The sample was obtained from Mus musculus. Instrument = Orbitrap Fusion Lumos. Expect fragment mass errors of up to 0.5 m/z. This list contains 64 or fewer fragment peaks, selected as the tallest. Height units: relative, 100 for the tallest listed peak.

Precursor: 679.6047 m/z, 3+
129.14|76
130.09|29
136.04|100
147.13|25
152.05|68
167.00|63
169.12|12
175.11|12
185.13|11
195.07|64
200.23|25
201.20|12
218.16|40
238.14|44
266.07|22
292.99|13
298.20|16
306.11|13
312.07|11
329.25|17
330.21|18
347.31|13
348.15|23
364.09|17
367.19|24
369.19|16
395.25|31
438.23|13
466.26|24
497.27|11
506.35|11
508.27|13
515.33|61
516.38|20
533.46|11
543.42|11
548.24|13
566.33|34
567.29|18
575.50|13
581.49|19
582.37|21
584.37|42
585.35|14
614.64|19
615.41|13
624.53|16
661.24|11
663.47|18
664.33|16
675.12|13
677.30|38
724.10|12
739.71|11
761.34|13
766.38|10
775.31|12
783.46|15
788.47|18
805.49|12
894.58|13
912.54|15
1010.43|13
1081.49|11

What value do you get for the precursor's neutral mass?
Evaluating 3 × (m/z − 1.00728) gives 2035.792 Da.

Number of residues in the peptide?
Residues: 18.

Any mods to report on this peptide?
Affirmative: acetylation on the N-terminus, phosphorylation on S1, phosphorylation on S7 and phosphorylation on S13.

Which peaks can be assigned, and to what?
129.14 = y1-H2O; 147.13 = y1; 200.23 = y2-H2O; 218.16 = y2; 266.07 = b3-H3PO4; 329.25 = y3-H2O; 330.21 = y3-NH3; 347.31 = y3; 364.09 = b3; 395.25 = b4-H3PO4; 466.26 = b5-H3PO4; 515.33 = y5; 516.38 = y5+i; 584.37 = y6-H3PO4; 585.35 = y6-H3PO4+i; 614.64 = b11²⁺; 624.53 = y12-H3PO4²⁺; 724.10 = y14-H3PO4²⁺; 761.34 = b7-H3PO4 or b14-H3PO4²⁺; 783.46 = y8-H3PO4; 788.47 = y15-H3PO4²⁺; 912.54 = y9-H3PO4; 1010.43 = y9; 1081.49 = y10

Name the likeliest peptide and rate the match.
(ac)-S(ph)PGEAKS(ph)PAEAKS(ph)PAEAK (confident, 99%)